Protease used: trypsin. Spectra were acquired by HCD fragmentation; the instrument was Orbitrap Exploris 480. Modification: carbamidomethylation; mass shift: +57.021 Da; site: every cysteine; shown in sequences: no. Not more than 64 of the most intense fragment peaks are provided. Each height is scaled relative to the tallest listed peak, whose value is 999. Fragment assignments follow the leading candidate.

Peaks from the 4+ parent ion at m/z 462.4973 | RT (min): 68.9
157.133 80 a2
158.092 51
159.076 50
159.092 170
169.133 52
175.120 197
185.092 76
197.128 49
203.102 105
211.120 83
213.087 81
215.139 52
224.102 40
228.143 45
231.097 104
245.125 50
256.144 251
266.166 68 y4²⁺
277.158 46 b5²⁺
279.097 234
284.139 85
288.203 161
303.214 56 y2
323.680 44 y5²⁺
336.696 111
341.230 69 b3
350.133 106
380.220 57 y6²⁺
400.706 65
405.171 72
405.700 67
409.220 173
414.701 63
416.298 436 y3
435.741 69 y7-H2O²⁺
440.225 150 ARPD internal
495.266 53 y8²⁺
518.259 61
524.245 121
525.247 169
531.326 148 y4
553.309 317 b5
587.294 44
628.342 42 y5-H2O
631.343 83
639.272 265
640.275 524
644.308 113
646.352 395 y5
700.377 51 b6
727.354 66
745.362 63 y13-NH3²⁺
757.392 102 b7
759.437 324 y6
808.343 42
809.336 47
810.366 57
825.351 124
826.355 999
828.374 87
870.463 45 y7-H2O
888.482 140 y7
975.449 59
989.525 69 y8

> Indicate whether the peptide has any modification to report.
Nope.

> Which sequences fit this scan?
  LARPDFGTTELDDIRK: 0.99

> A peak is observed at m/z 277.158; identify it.
m/z 277.158 is labelled b5²⁺, which refers to the first 5 residues (LARPD), charge 2+.